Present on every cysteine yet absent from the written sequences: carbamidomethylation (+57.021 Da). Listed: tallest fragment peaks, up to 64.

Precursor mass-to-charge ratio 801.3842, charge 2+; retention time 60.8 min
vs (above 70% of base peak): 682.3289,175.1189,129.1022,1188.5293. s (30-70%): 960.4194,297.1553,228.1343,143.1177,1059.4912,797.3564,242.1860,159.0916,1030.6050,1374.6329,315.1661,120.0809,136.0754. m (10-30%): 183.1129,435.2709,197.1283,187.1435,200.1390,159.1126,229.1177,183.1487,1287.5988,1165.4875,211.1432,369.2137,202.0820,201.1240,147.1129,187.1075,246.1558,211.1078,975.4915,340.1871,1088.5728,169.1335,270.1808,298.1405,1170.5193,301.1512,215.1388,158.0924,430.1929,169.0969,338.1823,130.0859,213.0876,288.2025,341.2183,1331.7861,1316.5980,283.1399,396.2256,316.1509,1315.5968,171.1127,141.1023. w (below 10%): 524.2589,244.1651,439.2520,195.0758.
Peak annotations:
175.1189,y(1) +R
338.1823,y(2) +Y
524.2589,y(3) +W
682.3289,y(5) +GT
797.3564,y(6) +D
960.4194,y(7) +Y
1059.4912,y(8) +V
1188.5293,y(9) +E
1287.5988,y(10) +V
1374.6329,y(11) +S
228.1343,b(2) +IN
315.1661,b(3) +S
158.0924,y(1)-NH3
1170.5193,y(9)-H2O
211.1078,b(2)-NH3
297.1553,b(3)-H2O
298.1405,b(3)-NH3
396.2256,b(4)-H2O
200.1390,a(2)
159.1126,int SV-CO
169.0969,int SV-H2O
187.1075,int SV
201.1240,int VE-CO
202.0820,int NS
229.1177,int VE
283.1399,int NSV-H2O
301.1512,int NSV
316.1509,int SVE
430.1929,int NSVE
136.0754,immonium Y
159.0916,immonium W
Peptide: INSVEVYDGTWYR, firm, 99%
Chemical formula: C73H104N18O23 | Precursor error: +1.0 ppm | Intensity explained: 59% | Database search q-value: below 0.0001

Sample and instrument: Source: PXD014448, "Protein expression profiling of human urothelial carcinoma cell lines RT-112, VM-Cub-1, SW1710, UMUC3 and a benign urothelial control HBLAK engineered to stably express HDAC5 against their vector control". Taxonomy: Homo sapiens. Experimental condition: strain: RT-112; material: cultured cells; genotype: HDAC5 overexpression (lentiviral); health: urothelial carcinoma; medium: DMEM GlutaMAX with 10% fetal calf serum. Digestion was done with trypsin. The fragmentation method was HCD, and the measurements were made on Q Exactive.